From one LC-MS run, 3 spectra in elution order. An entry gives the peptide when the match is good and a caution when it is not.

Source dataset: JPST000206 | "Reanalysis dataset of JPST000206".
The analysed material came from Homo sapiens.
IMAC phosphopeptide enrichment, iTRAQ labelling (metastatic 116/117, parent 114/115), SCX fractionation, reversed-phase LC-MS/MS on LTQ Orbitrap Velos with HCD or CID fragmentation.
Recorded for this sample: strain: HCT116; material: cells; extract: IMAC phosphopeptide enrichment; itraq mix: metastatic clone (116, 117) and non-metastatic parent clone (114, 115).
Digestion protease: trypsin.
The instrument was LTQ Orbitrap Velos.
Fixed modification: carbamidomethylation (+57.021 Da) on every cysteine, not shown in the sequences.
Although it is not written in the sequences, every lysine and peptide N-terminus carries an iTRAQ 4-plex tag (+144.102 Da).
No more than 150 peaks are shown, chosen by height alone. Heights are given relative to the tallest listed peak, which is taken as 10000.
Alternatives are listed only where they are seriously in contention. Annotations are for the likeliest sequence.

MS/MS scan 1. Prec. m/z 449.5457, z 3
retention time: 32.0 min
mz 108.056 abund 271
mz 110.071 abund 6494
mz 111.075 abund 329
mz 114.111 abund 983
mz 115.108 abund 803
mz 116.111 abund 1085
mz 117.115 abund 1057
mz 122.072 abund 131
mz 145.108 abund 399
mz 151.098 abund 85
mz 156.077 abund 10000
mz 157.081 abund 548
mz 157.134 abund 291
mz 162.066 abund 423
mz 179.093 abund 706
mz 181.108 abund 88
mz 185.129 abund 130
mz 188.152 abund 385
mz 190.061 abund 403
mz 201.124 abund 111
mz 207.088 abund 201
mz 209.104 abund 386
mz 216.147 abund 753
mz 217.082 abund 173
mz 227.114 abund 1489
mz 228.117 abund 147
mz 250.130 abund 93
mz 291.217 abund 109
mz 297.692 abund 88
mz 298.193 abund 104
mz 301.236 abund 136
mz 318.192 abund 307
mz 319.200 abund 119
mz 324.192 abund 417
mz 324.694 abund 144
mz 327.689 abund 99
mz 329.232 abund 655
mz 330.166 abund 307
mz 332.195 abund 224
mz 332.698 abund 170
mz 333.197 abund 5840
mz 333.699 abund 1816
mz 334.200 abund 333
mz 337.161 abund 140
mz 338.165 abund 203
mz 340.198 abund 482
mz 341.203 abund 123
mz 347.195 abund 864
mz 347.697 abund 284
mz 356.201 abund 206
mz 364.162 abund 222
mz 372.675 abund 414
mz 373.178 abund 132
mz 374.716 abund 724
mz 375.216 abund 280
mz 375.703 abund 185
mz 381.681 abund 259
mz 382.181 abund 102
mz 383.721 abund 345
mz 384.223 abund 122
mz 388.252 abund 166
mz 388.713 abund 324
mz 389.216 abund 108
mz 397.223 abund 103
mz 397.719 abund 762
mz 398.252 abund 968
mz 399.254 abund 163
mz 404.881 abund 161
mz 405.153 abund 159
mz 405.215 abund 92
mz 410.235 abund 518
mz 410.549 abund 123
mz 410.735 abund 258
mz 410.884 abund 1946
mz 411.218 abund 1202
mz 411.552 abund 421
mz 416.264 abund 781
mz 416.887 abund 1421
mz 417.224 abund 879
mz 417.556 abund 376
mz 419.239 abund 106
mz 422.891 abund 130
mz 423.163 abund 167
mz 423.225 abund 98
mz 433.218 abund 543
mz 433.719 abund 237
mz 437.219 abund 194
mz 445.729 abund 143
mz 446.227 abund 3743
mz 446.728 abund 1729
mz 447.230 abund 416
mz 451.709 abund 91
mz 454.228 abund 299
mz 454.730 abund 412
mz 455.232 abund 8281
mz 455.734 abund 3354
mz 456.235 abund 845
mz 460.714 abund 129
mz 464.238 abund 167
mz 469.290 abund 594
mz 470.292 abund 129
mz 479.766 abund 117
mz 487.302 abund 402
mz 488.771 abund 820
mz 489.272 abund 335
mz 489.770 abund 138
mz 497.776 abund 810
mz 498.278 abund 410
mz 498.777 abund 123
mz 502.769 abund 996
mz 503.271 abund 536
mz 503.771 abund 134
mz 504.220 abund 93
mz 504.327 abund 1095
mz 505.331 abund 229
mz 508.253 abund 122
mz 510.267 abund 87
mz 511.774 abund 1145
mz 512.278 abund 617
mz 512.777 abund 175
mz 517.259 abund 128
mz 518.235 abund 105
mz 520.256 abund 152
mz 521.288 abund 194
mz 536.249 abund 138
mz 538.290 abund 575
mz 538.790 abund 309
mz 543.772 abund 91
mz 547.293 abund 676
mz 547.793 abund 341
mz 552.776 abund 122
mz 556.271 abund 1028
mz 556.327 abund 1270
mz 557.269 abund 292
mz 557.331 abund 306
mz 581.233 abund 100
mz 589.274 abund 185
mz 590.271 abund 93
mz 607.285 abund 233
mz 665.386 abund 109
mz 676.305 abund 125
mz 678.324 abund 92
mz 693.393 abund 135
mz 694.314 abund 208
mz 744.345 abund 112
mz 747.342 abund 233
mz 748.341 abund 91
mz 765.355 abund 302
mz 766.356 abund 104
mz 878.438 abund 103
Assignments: {"156.077": "y1", "110.071": "H immonium", "227.114": "y2", "416.887": "parent-H3PO4(3+)", "556.327": "b5-H3PO4", "511.774": "b9-H3PO4(2+)", "116.111": "reporter", "117.115": "reporter", "556.271": "y5", "114.111": "reporter", "398.252": "b3-H2O", "417.224": "parent-H3PO4(3+) iso1", "347.195": "b6-H3PO4(2+)", "115.108": "reporter", "416.264": "b3", "397.719": "b7-H3PO4(2+)", "216.147": "b1", "547.293": "b10-H3PO4(2+)", "329.232": "b2", "512.278": "b9-H3PO4(2+) iso1", "469.290": "b4-H2O", "157.081": "y1 iso1", "340.198": "y3", "487.302": "b4", "145.108": "cleaved tag", "209.104": "y2-H2O", "188.152": "a1", "417.556": "parent-H3PO4(3+) iso2", "547.793": "b10-H3PO4(2+) iso1", "111.075": "H immonium iso1", "330.166": "int TDL", "557.331": "b5-H3PO4 iso1", "557.269": "y5 iso1", "157.134": "int LA-CO", "347.697": "b6-H3PO4(2+) iso1", "381.681": "y7-H3PO4(2+)", "338.165": "y6-H2O(2+)", "437.219": "y4-H2O", "512.777": "b9-H3PO4(2+) iso2", "217.082": "int TD", "399.254": "b3-H2O iso1", "228.117": "y2 iso1", "301.236": "a2", "185.129": "int LA", "470.292": "b4-H2O iso1", "460.714": "y9-H3PO4(2+)", "517.259": "y10-H3PO4(2+)", "341.203": "y3 iso1", "201.124": "int LS", "382.181": "y7-H3PO4(2+) iso1", "504.220": "b8(2+)"}
Candidates, best first:
1) ALSAS(+79.97)HTDLAH (95%)
Elemental formula: C51[13C]3H88N16[15N]O21P | Error: +0.3 ppm | Explained intensity: 45% | Order taken from the database: S5-H6, T7-D8

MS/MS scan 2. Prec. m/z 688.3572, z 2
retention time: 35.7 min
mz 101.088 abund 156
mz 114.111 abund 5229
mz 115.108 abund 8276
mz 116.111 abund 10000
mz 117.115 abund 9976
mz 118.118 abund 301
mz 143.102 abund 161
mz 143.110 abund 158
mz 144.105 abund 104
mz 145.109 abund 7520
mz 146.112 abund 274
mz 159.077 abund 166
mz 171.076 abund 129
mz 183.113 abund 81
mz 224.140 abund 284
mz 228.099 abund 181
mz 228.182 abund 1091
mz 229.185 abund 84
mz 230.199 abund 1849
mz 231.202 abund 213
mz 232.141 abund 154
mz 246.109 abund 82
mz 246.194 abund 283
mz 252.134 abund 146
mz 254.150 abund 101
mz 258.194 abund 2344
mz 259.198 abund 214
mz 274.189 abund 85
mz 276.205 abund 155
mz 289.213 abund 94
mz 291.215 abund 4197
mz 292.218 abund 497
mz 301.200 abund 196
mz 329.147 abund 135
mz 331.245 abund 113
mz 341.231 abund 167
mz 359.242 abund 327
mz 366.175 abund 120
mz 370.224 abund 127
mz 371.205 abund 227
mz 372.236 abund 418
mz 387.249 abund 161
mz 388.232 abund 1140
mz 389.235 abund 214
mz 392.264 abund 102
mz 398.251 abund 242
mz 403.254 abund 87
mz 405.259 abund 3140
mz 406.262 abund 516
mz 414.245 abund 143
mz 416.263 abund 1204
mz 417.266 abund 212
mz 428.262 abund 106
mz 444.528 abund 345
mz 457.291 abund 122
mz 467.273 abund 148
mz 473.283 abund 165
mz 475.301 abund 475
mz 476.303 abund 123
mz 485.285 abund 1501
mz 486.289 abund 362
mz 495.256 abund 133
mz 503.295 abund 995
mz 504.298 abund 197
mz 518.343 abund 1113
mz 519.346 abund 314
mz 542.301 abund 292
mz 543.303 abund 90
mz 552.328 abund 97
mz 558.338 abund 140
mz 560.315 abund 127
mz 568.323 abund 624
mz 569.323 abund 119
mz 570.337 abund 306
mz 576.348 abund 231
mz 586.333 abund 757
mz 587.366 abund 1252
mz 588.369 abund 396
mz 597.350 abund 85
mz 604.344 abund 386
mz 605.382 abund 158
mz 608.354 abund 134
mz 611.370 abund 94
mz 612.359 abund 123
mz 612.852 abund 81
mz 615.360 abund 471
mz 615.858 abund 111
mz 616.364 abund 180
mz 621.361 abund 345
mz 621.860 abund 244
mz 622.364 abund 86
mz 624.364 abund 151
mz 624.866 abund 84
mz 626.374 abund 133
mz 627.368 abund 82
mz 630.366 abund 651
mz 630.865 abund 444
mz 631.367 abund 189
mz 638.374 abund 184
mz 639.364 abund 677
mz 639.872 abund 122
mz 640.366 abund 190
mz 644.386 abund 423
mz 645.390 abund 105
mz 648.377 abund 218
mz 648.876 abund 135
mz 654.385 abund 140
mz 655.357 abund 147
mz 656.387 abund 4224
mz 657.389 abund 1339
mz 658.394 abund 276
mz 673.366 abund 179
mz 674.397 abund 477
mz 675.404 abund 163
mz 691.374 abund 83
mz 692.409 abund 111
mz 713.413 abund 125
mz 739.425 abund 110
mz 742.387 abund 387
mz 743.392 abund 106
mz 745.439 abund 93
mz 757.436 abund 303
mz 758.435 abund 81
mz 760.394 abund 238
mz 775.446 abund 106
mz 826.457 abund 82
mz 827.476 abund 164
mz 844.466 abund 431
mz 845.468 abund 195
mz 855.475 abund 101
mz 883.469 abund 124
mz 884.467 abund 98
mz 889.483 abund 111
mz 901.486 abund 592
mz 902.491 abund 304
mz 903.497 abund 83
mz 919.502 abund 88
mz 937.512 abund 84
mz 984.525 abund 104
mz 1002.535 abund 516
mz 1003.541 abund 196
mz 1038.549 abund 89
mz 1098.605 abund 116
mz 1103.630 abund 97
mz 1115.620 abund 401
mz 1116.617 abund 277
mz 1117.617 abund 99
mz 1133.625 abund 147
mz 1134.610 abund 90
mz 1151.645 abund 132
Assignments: {"116.111": "reporter", "117.115": "reporter", "115.108": "reporter", "145.109": "cleaved tag", "114.111": "reporter", "291.215": "y1", "405.259": "y2", "258.194": "b1", "230.199": "a1", "485.285": "b4-H2O", "587.366": "y4-H3PO4", "416.263": "b3", "388.232": "y2-NH3", "518.343": "y3", "503.295": "b4", "586.333": "b5-H2O", "639.364": "parent-H3PO4(2+)", "406.262": "y2 iso1", "292.218": "y1 iso1", "674.397": "y5-H3PO4", "475.301": "a4", "588.369": "y4-H3PO4 iso1", "604.344": "b5", "486.289": "b4-H2O iso1", "359.242": "b2", "519.346": "y3 iso1", "118.118": "reporter iso1", "146.112": "cleaved tag iso1", "398.251": "b3-H2O", "760.394": "b7-H3PO4", "576.348": "a5", "389.235": "y2-NH3 iso1", "259.198": "b1 iso1", "231.202": "a1 iso1", "417.266": "b3 iso1", "504.298": "b4 iso1", "228.099": "int TGS-H2O", "673.366": "b6-H2O", "341.231": "b2-H2O", "159.077": "int TG", "675.404": "y5-H3PO4 iso1", "387.249": "y2-H2O", "476.303": "a4 iso1", "331.245": "a2", "775.446": "y6-H3PO4", "919.502": "y8-H3PO4", "274.189": "y1-NH3", "691.374": "b6", "246.109": "int TGS"}
Candidates, best first:
1) LTGSTSS(+79.97)LNK (50%)
2) LTGSTS(+79.97)SLNK (35%)
3) LTGS(+79.97)TSSLNK (10%)

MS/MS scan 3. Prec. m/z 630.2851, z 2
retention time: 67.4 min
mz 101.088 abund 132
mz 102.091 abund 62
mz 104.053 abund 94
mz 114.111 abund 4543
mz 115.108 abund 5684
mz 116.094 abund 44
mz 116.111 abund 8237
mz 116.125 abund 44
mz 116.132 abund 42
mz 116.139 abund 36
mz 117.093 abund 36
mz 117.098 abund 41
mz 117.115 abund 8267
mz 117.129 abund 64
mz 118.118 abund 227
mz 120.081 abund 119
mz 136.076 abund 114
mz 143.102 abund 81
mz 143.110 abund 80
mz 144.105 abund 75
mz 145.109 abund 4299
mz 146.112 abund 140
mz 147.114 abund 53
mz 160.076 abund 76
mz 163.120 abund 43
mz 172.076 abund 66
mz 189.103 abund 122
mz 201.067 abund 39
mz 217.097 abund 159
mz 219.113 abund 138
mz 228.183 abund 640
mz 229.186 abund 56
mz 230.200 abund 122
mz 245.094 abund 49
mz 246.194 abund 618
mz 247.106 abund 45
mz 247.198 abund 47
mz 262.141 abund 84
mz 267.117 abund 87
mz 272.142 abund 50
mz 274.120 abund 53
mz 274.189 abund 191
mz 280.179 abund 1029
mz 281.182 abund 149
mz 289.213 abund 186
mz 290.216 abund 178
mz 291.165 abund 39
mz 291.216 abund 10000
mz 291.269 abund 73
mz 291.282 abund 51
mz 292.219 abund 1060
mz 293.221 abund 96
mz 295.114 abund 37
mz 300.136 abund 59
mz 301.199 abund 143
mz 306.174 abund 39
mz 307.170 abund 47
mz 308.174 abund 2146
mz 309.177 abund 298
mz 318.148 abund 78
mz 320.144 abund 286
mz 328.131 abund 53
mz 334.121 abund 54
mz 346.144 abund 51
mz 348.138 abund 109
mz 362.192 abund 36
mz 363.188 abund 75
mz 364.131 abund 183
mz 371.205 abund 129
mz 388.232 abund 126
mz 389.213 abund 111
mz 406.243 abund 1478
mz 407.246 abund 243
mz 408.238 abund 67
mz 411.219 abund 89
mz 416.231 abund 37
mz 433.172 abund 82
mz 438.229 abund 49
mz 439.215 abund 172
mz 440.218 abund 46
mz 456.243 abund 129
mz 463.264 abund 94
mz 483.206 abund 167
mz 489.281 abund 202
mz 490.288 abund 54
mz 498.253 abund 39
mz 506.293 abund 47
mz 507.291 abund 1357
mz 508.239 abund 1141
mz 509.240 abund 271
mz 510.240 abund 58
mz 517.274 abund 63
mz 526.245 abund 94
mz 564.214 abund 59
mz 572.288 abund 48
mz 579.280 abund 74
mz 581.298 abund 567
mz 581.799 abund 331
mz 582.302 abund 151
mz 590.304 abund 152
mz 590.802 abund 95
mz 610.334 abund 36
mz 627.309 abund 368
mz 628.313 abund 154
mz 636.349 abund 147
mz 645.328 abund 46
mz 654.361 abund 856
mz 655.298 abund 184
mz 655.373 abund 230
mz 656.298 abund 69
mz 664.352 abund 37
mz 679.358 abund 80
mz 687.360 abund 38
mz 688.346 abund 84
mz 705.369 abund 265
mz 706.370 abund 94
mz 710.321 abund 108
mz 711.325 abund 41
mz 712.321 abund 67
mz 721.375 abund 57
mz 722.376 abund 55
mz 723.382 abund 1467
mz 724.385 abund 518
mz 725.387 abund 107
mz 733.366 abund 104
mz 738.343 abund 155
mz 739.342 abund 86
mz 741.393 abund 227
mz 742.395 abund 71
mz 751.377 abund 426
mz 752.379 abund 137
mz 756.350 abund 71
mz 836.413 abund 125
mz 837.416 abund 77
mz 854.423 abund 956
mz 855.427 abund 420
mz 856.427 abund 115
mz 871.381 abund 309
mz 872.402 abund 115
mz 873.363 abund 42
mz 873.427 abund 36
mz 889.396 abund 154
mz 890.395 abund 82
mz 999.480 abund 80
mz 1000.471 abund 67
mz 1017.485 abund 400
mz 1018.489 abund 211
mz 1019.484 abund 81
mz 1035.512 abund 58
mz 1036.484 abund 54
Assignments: {"291.216": "y1", "117.115": "reporter", "116.111": "reporter", "115.108": "reporter", "114.111": "reporter", "145.109": "cleaved tag", "308.174": "b1", "406.243": "y2", "723.382": "y5-H3PO4", "507.291": "y3", "508.239": "b3-H3PO4", "292.219": "y1 iso1", "280.179": "a1", "854.423": "y6-H3PO4", "654.361": "y4", "581.298": "parent-H3PO4(2+)", "724.385": "y5-H3PO4 iso1", "855.427": "y6-H3PO4 iso1", "581.799": "parent-H3PO4(2+) iso1", "871.381": "b6-H3PO4", "309.177": "b1 iso1", "509.240": "b3-H3PO4 iso1", "407.246": "y2 iso1", "118.118": "reporter iso1", "489.281": "y3-H2O", "274.189": "y1-NH3", "439.215": "b2", "582.302": "parent-H3PO4(2+) iso2", "281.182": "a1 iso1", "636.349": "y4-H2O", "146.112": "cleaved tag iso1", "388.232": "y2-H2O", "120.081": "F immonium", "856.427": "y6-H3PO4 iso2", "136.076": "Y immonium", "389.213": "y2-NH3", "725.387": "y5-H3PO4 iso2", "293.221": "y1 iso2", "104.053": "M immonium", "411.219": "a2", "756.350": "b5-H3PO4", "510.240": "b3-H3PO4 iso2", "490.288": "y3-H2O iso1", "440.218": "b2 iso1", "362.192": "y5-H3PO4(2+)"}
Candidates, best first:
1) YMS(+79.97)FTDK (99%)
Elemental formula: C48[13C]6H83N10[15N]2O18PS | Error: +0.6 ppm | Explained intensity: 84% | Order taken from the database: none